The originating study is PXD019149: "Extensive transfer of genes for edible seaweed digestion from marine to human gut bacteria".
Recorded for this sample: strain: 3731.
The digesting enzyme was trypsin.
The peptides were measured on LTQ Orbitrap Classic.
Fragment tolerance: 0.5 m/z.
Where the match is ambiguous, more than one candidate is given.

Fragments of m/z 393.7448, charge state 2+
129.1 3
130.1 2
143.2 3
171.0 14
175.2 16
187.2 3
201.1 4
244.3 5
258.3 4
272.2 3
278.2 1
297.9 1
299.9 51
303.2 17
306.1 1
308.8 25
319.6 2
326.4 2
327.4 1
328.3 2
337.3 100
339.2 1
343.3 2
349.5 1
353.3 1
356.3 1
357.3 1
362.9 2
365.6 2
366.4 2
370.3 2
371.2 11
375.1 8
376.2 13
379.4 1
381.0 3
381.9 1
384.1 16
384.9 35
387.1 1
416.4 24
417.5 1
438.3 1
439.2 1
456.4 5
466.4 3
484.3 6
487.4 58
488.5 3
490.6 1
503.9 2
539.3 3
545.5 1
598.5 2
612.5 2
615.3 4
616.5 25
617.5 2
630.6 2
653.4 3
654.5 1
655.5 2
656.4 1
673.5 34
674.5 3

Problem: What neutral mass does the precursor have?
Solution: Mass (neutral) 785.475 Da, computed as (m/z − 1.00728) × 2.

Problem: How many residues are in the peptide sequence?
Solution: The peptide has 7 residues.

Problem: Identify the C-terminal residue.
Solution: Arginine [R].

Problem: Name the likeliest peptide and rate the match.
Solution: LGEAIKR - 99%

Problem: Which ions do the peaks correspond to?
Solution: y6^2 (337.3), y4 (487.4), y5-H2O^2 (299.9), precursor-H2O^2 (384.9), y6 (673.5), y5 (616.5), y5^2 (308.8), y3 (416.4), y2 (303.2), y1 (175.2), b2 (171.0), b4 (371.2), b5 (484.3), y4^2 (244.3), a5 (456.4), y4 isotope (488.5), a2 (143.2), a3 (272.2), b5-H2O (466.4), y6 isotope (674.5), a4 (343.3), y6-H2O (655.5), y5 isotope (617.5), y3 isotope (417.5)

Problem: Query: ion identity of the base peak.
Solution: The peak at m/z 337.3 is the ion y6^2, which here means the last 6 residues (GEAIKR), charge 2+.

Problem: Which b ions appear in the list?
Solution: b2, b4 and b5.